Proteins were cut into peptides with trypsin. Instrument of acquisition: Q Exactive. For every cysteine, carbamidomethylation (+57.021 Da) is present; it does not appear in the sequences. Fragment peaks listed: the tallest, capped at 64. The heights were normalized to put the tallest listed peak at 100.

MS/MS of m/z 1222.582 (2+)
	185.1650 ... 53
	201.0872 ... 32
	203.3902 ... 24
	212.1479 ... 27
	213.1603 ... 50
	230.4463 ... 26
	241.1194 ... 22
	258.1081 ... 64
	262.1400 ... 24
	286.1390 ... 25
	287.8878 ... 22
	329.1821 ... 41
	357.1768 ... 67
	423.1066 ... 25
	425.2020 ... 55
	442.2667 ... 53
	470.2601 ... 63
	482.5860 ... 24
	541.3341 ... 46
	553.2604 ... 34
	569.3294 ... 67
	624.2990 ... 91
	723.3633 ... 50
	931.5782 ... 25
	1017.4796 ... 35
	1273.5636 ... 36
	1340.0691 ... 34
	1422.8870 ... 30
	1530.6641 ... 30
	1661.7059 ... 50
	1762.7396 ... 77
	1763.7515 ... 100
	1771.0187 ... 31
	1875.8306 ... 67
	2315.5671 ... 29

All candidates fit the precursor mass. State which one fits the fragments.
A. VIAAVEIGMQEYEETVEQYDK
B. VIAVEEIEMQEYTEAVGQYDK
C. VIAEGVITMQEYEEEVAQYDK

VIAEGVITMQEYEEEVAQYDK (C). For the b and y ions, the match counts are 4 for A, 4 for B and 13 for C.

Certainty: very strong
Explained peaks:
185.1650 → a2+
201.0872 → internal AE
213.1603 → b2+
258.1081 → internal QE
262.1400 → y2+
286.1390 → internal EGV
357.1768 → internal AEGV
425.2020 → y3+
442.2667 → a5+
470.2601 → b5+
541.3341 → a6+
553.2604 → y4+
569.3294 → b6+
624.2990 → y5+
723.3633 → y6+
1273.5636 → y10+
1530.6641 → y12+
1661.7059 → y13+
1762.7396 → y14+
1763.7515 → y14+ iso1
1875.8306 → y15+